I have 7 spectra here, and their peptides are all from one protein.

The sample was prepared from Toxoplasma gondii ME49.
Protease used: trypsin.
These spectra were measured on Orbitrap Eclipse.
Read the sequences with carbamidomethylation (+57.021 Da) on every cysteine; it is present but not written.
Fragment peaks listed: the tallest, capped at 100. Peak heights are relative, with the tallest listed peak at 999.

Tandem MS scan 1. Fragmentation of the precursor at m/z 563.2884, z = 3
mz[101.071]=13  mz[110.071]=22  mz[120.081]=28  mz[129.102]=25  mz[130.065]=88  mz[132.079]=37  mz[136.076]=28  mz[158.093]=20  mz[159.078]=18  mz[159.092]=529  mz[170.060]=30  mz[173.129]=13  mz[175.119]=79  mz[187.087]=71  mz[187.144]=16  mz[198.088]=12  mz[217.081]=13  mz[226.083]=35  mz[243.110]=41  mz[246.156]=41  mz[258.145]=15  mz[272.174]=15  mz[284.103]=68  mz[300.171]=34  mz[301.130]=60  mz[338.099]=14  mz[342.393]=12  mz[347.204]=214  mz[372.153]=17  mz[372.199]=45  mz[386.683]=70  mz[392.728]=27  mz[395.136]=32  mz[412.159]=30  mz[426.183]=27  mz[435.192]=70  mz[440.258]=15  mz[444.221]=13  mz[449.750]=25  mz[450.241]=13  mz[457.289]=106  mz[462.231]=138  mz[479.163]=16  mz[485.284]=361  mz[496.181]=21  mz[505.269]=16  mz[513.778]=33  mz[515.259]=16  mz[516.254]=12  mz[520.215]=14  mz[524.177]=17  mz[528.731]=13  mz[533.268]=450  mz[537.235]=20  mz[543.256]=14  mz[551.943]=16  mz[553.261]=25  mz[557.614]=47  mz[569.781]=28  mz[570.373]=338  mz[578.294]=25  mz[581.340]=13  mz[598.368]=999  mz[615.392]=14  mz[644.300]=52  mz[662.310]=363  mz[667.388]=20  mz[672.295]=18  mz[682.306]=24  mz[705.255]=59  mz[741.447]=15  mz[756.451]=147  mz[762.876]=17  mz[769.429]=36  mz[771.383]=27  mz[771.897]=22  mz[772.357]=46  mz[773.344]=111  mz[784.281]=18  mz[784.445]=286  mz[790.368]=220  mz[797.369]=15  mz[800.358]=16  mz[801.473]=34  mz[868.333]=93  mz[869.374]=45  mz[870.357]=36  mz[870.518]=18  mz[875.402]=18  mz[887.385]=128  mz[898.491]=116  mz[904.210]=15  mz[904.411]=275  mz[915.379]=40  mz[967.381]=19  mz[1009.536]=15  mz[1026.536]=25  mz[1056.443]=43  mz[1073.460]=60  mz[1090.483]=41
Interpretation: RASGLLWNQEADTAR (firm, 99%)
Annotation:
mz,ion
101.071,imm(Q)
158.093,b3++
159.078,int AS
159.092,imm(W)
175.119,y1
217.081,int DT
243.110,int NQ
246.156,y2
258.145,int SGL
272.174,int LW-CO
300.171,int LW
301.130,int WN
347.204,y3
372.153,int NQE
372.199,b4
386.683,y7-H2O++
392.728,b7++
444.221,y4-H2O
449.750,b8++
457.289,a5
462.231,y4
485.284,b5
505.269,b9-NH3++
513.778,b9++
515.259,y5-H2O
533.268,y5
537.235,y9-NH3++
557.614,parent-NH3+++
569.781,b10-NH3++
570.373,a6
578.294,b10++
581.340,b6-NH3
598.368,b6
644.300,y6-H2O
662.310,y6
756.451,a7
772.357,y7-H2O
773.344,y7-NH3
784.445,b7
790.368,y7
887.385,y8-NH3
898.491,b8
904.411,y8
1073.460,y9-NH3
1090.483,y9

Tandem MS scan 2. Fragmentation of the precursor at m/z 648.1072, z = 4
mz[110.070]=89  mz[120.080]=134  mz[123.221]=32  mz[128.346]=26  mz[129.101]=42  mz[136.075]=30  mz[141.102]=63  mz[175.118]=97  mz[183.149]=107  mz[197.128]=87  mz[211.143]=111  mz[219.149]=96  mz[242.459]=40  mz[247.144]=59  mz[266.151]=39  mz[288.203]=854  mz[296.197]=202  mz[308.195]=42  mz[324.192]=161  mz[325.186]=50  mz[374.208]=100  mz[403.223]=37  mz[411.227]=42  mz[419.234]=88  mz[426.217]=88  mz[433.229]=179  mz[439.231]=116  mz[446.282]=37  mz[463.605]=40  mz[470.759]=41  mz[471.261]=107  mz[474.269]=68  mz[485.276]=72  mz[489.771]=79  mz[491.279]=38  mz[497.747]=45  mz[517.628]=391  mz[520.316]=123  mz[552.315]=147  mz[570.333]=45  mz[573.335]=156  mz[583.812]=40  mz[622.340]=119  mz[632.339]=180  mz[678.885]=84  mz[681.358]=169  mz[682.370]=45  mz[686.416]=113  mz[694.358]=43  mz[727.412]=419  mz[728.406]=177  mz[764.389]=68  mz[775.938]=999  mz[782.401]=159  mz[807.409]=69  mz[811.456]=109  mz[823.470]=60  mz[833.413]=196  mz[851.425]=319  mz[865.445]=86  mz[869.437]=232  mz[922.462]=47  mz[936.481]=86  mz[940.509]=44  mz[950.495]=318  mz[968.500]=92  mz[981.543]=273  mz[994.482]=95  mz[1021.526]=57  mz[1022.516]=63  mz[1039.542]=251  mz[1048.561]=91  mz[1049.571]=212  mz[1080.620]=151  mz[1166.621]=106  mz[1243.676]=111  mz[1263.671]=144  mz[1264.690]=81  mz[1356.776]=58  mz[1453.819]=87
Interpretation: TSIHLETSVAPPLYVGTHLVADIR (firm, 99%)
Annotation:
mz,ion
110.070,imm(H)
136.075,imm(Y)
175.118,y1
183.149,int PL-CO
211.143,int PL
266.151,int APP
288.203,y2
308.195,int PPL
374.208,int PLY
403.223,y3
426.217,b8-H2O++
439.231,b4
471.261,int PPLY
474.269,y4
485.276,y13+++
491.279,y9++
517.628,y14+++
552.315,b5
573.335,y5
622.340,y11++
678.885,y12++
681.358,b6
686.416,y6
727.412,y13++
764.389,b7-H2O
775.938,y14++
782.401,b7
811.456,y15++
823.470,y7
851.425,b8-H2O
869.437,b8
940.509,a9
950.495,b9-H2O
968.500,b9
981.543,y9
1021.526,b10-H2O
1039.542,b10
1049.571,b20-H2O++
1080.620,y10
1243.676,y11
1356.776,y12
1453.819,y13

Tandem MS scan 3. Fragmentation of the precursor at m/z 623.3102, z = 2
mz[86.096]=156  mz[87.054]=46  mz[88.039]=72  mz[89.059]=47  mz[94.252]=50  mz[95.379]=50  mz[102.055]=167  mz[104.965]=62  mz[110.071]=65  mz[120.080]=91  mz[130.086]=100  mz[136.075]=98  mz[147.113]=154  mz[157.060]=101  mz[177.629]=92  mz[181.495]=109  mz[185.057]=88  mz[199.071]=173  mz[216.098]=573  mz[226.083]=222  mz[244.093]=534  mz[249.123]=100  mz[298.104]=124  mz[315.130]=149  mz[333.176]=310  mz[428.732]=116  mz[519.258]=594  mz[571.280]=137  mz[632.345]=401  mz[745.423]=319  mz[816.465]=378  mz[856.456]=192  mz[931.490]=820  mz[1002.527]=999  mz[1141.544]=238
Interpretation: NEADALLWGEK (firm, 99%)
Annotation:
mz,ion
86.096,imm(L/I)
87.054,a1
88.039,imm(D)
102.055,imm(E)
130.086,y1-NH3
147.113,y1
216.098,a2
226.083,b2-H2O
244.093,b2
298.104,b3-NH3
315.130,b3
333.176,y3
519.258,y4
632.345,y5
745.423,y6
816.465,y7
931.490,y8
1002.527,y9

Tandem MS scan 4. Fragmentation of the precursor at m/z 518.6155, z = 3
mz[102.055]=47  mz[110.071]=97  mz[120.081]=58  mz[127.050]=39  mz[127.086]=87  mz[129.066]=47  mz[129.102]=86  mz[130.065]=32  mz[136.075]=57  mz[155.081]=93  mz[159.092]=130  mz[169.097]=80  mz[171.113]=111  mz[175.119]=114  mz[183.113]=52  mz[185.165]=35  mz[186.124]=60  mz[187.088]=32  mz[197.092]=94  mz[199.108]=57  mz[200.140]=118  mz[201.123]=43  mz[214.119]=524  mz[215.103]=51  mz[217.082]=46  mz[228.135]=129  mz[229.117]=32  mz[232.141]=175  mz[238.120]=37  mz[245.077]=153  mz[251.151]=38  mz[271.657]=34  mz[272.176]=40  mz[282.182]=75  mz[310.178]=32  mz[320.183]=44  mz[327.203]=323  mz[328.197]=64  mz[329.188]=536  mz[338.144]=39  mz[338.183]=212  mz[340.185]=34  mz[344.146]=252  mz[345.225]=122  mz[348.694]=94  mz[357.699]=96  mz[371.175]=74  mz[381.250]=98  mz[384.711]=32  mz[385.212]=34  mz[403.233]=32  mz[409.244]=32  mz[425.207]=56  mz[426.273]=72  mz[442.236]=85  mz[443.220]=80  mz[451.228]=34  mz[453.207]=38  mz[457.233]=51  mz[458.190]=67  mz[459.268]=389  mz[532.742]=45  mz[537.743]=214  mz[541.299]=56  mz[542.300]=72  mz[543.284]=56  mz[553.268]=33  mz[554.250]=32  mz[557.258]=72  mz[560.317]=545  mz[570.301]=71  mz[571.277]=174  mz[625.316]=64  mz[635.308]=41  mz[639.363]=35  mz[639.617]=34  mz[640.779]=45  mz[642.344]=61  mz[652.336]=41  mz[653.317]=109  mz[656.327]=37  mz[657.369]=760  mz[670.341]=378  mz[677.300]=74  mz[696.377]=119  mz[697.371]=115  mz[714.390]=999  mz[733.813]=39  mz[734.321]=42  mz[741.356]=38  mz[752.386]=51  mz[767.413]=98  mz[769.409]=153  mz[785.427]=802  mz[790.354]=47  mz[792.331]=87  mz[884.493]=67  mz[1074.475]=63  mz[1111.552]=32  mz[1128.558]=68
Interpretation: VNIVDEVAGPTNLGR (firm, 99%)
Annotation:
mz,ion
102.055,imm(E)
127.086,int GP-CO
129.066,int AG
155.081,int GP
171.113,int VA
175.119,y1
186.124,a2
197.092,b2-NH3
199.108,int PT
200.140,int NI-CO
201.123,int EV-CO
214.119,b2
215.103,int VD
217.082,int DE-CO
228.135,int NI
229.117,int EV
232.141,y2
245.077,int DE
271.657,y5-H2O++
310.178,b3-NH3
320.183,y6-H2O++
327.203,b3
328.197,y3-NH3
329.188,y6++
344.146,int VDE
345.225,y3
348.694,y7-H2O++
357.699,y7++
409.244,b4-NH3
426.273,b4
457.233,int IVDE
459.268,y4
541.299,b5
542.300,y5-H2O
543.284,y5-NH3
560.317,y5
639.363,y6-H2O
642.344,a6
652.336,b6-H2O
653.317,b6-NH3
657.369,y6
670.341,b6
696.377,y7-H2O
714.390,y7
752.386,b7-NH3
767.413,y8-H2O
769.409,b7
785.427,y8
884.493,y9
1128.558,y11

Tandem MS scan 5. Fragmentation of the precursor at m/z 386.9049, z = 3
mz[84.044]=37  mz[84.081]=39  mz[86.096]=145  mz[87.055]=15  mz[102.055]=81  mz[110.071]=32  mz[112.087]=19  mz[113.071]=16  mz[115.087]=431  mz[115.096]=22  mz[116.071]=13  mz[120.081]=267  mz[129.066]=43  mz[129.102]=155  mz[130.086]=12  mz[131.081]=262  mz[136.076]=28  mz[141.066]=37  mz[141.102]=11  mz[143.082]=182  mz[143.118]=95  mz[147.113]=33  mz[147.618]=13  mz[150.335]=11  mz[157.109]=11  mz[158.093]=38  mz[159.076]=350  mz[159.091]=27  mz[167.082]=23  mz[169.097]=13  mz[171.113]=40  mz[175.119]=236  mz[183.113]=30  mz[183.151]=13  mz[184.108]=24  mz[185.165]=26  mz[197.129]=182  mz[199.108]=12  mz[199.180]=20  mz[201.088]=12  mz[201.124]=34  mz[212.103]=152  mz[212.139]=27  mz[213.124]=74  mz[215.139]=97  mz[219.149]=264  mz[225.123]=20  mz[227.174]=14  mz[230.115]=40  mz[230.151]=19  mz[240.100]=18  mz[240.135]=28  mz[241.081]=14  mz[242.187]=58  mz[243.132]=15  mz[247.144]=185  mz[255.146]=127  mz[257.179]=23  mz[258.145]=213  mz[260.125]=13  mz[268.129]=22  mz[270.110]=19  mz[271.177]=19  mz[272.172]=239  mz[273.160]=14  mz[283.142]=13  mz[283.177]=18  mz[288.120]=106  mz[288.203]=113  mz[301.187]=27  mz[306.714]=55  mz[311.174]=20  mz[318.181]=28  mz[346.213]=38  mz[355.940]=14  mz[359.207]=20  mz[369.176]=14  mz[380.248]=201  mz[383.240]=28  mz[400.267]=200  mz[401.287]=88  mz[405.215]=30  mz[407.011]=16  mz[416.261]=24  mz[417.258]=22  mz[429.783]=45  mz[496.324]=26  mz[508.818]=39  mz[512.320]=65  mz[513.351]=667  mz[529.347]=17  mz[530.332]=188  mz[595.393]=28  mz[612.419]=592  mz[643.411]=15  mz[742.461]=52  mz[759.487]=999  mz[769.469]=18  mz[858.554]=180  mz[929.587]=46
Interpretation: AASAVFVLKPR (firm, 99%)
Annotation:
mz,ion
84.081,imm(K-NH3)
86.096,imm(L/I)
112.087,imm(R-NH3)
115.087,a2
120.081,imm(F)
131.081,int AS-CO
141.066,int AS-H2O
143.082,b2
143.118,int AV-CO
157.109,y1-H2O
158.093,y1-NH3
159.076,int AS
171.113,int AV
175.119,y1
212.103,b3-H2O
219.149,int VF-CO
230.115,b3
240.135,int SAV-H2O
242.187,int LK
247.144,int VF
255.146,y2-NH3
257.179,y4++
258.145,int SAV
272.172,y2
283.142,b4-H2O
306.714,y5++
318.181,int AVF
346.213,int VFV
380.248,y6++
383.240,y3-NH3
400.267,y3
405.215,int SAVF
429.783,y7++
496.324,y4-NH3
508.818,y9++
513.351,y4
595.393,y5-NH3
612.419,y5
742.461,y6-NH3
759.487,y6
858.554,y7
929.587,y8

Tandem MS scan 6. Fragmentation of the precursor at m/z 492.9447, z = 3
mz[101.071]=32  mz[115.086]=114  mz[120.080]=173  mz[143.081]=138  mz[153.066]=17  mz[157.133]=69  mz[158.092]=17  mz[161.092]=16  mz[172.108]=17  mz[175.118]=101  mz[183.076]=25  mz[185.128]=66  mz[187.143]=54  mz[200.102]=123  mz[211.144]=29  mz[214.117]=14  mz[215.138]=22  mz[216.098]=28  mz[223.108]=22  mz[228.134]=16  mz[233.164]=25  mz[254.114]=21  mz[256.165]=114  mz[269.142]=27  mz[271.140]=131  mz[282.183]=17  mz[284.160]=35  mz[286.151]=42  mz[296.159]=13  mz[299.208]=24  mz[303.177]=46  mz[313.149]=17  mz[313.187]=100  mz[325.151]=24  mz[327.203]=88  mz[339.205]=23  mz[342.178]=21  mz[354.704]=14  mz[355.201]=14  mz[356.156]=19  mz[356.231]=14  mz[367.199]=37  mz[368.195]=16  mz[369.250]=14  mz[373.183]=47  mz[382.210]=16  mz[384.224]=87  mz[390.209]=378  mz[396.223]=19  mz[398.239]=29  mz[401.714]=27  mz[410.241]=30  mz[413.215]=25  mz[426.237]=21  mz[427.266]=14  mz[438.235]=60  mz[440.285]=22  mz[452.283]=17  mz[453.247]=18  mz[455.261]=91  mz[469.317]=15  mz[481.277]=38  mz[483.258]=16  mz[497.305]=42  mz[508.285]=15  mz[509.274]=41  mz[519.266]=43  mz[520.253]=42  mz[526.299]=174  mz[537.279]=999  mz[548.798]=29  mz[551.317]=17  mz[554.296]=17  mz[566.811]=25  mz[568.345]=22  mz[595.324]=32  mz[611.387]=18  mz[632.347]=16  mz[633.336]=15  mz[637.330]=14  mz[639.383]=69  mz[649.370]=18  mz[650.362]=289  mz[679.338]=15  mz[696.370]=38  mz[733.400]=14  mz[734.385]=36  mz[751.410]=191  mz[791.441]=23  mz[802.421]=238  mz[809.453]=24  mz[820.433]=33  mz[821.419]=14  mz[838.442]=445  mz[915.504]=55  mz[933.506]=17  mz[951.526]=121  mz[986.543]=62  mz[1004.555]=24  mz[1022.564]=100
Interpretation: AALAQALSTLFSQR (firm, 99%)
Annotation:
mz,ion
101.071,imm(Q)
115.086,a2
120.080,imm(F)
143.081,b2
157.133,int AL-CO
158.092,y1-NH3
172.108,int AQ-CO
175.118,y1
185.128,int AL
187.143,int TL-CO
200.102,int AQ
215.138,int TL
216.098,int SQ
256.165,b3
269.142,y4++
271.140,int AQA
286.151,y2-NH3
299.208,a4
303.177,y2
313.187,int LAQ
327.203,b4
367.199,y6-H2O++
373.183,y3-NH3
384.224,int ALAQ
390.209,y3
427.266,a5
438.235,b5-NH3
455.261,b5
508.285,b6-H2O
509.274,b6-NH3
519.266,y4-H2O
520.253,y4-NH3
526.299,b6
537.279,y4
566.811,y10-H2O++
611.387,a7
632.347,y5-H2O
633.336,y5-NH3
639.383,b7
650.362,y5
733.400,y6-H2O
734.385,y6-NH3
751.410,y6
809.453,b9-H2O
820.433,y7-H2O
821.419,y7-NH3
838.442,y7
951.526,y8
1004.555,y9-H2O
1022.564,y9

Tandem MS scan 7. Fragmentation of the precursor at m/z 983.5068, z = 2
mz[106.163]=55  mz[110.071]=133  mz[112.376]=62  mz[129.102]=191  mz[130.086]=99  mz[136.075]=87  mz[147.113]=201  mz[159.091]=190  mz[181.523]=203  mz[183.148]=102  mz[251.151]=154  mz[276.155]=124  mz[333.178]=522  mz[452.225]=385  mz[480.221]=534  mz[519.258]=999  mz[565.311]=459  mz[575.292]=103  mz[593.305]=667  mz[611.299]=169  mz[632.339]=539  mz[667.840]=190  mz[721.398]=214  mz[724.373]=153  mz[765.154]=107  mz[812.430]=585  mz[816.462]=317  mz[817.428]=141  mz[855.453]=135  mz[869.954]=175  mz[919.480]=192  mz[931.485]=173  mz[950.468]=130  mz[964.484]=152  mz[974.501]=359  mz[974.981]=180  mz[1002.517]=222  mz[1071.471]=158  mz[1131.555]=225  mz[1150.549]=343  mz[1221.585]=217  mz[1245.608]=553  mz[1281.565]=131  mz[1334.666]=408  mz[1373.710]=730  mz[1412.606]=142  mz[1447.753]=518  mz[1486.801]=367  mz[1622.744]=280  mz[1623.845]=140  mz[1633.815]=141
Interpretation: GAVDHLKNEADALLWGEK (firm, 99%)
Annotation:
mz,ion
110.071,imm(H)
129.102,y1-H2O
130.086,y1-NH3
147.113,y1
159.091,imm(W)
251.151,int HL
276.155,y2
333.178,y3
452.225,a5
480.221,b5
519.258,y4
565.311,a6
575.292,b6-H2O
593.305,b6
611.299,b12++
632.339,y5
667.840,b13++
721.398,b7
724.373,b14++
812.430,y14++
816.462,y7
817.428,b15++
869.954,y15++
919.480,y16++
931.485,y8
964.484,b9
974.501,parent-H2O++
974.981,parent-NH3++
1002.517,y9
1131.555,y10
1150.549,b11
1221.585,b12
1245.608,y11
1334.666,b13
1373.710,y12
1447.753,b14
1486.801,y13
1623.845,y14
1633.815,b15

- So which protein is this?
  Uncharacterized protein (TGME49_309600, A0A125YR84).

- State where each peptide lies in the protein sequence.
  RASGLLWNQEADTAR (204-218), VNIVDEVAGPTNLGR (286-300), GAVDHLKNEADALLWGEK (408-425), NEADALLWGEK (415-425), AASAVFVLKPR (644-654), AALAQALSTLFSQR (849-862), TSIHLETSVAPPLYVGTHLVADIR (891-914).

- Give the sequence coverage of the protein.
  10% of the sequence (97 out of 960 residues).